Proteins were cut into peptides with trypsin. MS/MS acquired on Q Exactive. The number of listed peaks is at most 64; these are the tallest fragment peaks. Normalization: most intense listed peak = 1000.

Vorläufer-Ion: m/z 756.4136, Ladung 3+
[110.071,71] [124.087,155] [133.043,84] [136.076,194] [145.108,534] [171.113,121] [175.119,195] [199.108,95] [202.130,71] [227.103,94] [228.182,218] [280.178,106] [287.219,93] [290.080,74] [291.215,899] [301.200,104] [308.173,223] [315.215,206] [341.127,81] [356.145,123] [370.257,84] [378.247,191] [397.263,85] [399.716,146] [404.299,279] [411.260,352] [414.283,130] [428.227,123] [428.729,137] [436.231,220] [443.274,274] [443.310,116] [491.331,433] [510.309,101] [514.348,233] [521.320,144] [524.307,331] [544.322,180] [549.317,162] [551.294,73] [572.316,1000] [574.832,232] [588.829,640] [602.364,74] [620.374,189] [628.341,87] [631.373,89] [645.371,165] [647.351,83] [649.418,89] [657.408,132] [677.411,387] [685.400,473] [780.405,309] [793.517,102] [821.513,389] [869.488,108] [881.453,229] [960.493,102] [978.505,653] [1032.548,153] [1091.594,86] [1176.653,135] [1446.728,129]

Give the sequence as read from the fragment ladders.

From precursor m/z 756.4136 and charge 3+, the neutral mass comes to 2266.219 Da.

y series, C-terminal residue first, counted from water plus a proton (19.018):
y1 291.215: +272.197 = K(+144.10)
y2 404.299: +113.084 = L/I
y3 491.331: +87.032 = S
y4 620.374: +129.043 = E
y5 780.405: +160.031 = C(+57.02)
y6 881.453: +101.048 = T
y7 978.505: +97.052 = P
y8 1091.594: +113.089 = L/I
y? 1446.728: +355.134 = an open gap
Taking the last y ion from MH+ leaves 820.50 = an open gap

b ions, from the N-terminus, starting at a proton (1.007):
b1 308.173: +307.166 = Y with the terminal +144.10
b? 436.231: +128.058 = possibly Q, or A + G (order not shown)
b? 549.317: +113.086 = L/I
b? 821.513: +272.196 = K(+144.10)
b? 1176.653: +355.140 = an open gap

Result: [iTRAQ4plex]-Y<128.058>LK[iTRAQ4plex]<355.140>LPTC[Carbamidomethyl]ESLK[iTRAQ4plex], incomplete where a mass is shown. I and L are not distinguished.

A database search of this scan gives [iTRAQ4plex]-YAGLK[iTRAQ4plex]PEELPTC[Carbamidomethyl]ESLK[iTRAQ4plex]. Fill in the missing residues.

AG accounts for the 128.058 gap (calc. 128.059).
PEE accounts for the 355.140 gap (calc. 355.138).
The peptide's calculated mass is 2266.224 Da.

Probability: 0.99
Marked peaks:
291.215	y1
404.299	y2
491.331	y3
620.374	y4
780.405	y5
881.453	y6
978.505	y7
1091.594	y8
1446.728	y11
308.173	b1
436.231	b3
549.317	b4
821.513	b5
411.260	b5++
524.307	b7++
1176.653	b8
588.829	b8++
645.371	b9++
602.364	y4-H2O
960.493	y7-H2O
280.178	a1
521.320	a4
793.517	a5
171.113	int(GL)
199.108	int(PT)
227.103	int(PE)
290.080	int(C[Carbamidomethyl]E)
356.145	int(PEE)
370.257	int(K[iTRAQ4plex]P)
443.310	int(GLK[iTRAQ4plex])
514.348	int(AGLK[iTRAQ4plex])
628.341	int(K[iTRAQ4plex]PEE)
133.043	immonium C(cam)
136.076	immonium Y
145.108	whole tag